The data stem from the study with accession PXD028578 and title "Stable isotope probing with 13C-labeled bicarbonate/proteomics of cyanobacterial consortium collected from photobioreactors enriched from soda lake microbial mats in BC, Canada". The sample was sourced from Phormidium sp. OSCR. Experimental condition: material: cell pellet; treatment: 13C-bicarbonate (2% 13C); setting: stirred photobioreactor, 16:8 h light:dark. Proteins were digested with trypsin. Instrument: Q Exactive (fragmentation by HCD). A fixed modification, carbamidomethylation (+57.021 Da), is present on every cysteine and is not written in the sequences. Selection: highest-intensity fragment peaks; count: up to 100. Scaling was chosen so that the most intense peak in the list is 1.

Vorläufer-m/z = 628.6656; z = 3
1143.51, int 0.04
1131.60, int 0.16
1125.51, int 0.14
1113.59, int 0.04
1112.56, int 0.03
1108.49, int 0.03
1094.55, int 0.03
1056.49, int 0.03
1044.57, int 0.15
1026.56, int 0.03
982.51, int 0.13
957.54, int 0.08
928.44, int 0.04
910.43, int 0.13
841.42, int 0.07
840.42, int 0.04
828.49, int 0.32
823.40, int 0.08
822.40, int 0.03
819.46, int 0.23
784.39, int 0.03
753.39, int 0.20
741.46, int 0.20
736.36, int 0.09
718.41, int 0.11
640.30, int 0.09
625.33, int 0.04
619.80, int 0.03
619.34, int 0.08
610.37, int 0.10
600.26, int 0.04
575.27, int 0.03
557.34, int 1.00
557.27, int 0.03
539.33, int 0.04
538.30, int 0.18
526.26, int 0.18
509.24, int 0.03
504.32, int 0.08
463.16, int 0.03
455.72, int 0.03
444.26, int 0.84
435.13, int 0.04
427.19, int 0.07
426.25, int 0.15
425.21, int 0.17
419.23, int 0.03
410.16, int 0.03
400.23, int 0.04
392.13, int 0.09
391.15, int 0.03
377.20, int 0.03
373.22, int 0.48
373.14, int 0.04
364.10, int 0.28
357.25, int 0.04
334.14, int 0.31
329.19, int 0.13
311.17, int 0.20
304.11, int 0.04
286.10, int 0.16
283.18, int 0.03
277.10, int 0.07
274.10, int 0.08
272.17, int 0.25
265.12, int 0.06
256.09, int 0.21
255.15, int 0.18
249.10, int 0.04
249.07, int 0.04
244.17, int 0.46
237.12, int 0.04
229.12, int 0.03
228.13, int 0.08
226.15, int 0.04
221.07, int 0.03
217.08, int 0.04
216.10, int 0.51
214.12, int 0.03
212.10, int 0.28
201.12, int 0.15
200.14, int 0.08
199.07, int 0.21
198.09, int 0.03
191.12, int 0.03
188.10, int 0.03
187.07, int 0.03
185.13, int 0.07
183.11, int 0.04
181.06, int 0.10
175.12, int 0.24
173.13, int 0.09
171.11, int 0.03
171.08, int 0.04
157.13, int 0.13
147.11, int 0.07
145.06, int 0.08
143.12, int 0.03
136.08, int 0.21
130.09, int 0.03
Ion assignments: 157.13 = internal LA-CO; 173.13 = internal LS-CO; 175.12 = y1; 183.11 = internal LS-H2O; 185.13 = internal LA; 188.10 = a2; 198.09 = b2-H2O; 199.07 = b2-NH3; 200.14 = internal NL-CO; 201.12 = internal LS; 212.10 = internal NP; 214.12 = y4-NH3 2+; 216.10 = b2; 217.08 = internal SE; 228.13 = internal NL; 255.15 = y2-NH3; 272.17 = y2; 286.10 = internal SSE-H2O; 304.11 = internal SSE; 311.17 = internal PNV; 373.22 = y3; 410.16 = b4-NH3; 425.21 = internal NPNV; 426.25 = y4-H2O; 427.19 = b4; 444.26 = y4; 509.24 = b5-NH3; 526.26 = b5; 538.30 = internal PNVNL; 539.33 = y5-H2O; 557.34 = y5; 610.37 = y6-H2O; 625.33 = internal PNVNLS; 640.30 = b6; 736.36 = b7-NH3; 741.46 = y7; 753.39 = b7; 823.40 = b8-NH3; 828.49 = y8; 840.42 = b8; 910.43 = b9-NH3; 957.54 = y9; 1026.56 = y10-H2O; 1044.57 = y10; 1056.49 = b10; 1113.59 = y11-H2O; 1125.51 = b11-H2O; 1131.60 = y11
Putative peptide: TNPNVNLSSESLALATPR [99%]
Mods: none | Chemical formula: C79H134N24O29 | Calculated mass: 1882.9749 Da | Share of listed intensity explained: 67% | Bonds covered: 14 of 17 | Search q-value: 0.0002